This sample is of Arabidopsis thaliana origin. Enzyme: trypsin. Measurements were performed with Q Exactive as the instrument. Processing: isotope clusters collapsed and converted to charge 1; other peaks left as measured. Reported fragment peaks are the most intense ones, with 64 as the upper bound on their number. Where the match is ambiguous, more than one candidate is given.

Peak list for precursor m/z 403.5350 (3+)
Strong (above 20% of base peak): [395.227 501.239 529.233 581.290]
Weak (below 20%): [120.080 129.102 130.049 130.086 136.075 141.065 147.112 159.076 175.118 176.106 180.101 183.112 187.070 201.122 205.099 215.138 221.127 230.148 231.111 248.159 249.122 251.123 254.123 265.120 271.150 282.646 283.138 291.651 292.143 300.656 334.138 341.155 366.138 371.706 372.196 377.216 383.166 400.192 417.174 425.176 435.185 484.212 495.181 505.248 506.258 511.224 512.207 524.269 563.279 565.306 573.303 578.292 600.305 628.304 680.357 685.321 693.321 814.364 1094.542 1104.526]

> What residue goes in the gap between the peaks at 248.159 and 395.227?
gap=147.068; residue=phenylalanine (F); residue mass=147.068

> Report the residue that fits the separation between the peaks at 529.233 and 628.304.
The residue matching the gap of 99.071 is valine (V), residue mass 99.068.

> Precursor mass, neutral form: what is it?
Applying (m/z − 1.00728) × 3 yields 1207.583 Da.

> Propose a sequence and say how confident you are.
* NREEVGEFTK: secure, 99%

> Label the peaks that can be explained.
b4 529.23, y5 581.29, a4 501.24, y3 395.23, y2 248.16, b3 400.19, y1 147.11, imm F 120.08, b2 271.15, b5 628.30, y5-H2O 563.28, b2-NH3 254.12, y1-H2O 129.10, b4-NH3 512.21, y6 680.36, int GE 187.07, a3 372.20, y4 524.27, int GEF 334.14, int GEFT 435.19, int GE-CO 159.08, y4-H2O 506.26, int FT 249.12, y2-H2O 230.15, b6 685.32, int FT-CO 221.13, y1-NH3 130.09, b4-H2O 511.22, b4++ 265.12, b3-NH3 383.17, y9 1094.54, a5 600.31, y3-H2O 377.22, int FT-H2O 231.11, b7 814.36

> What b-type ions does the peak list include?
b2, b3, b4, b5, b6 and b7.

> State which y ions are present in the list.
y1, y2, y3, y4, y5, y6 and y9.

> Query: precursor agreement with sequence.
Theoretical m/z 403.5350; mass error -0.1 ppm.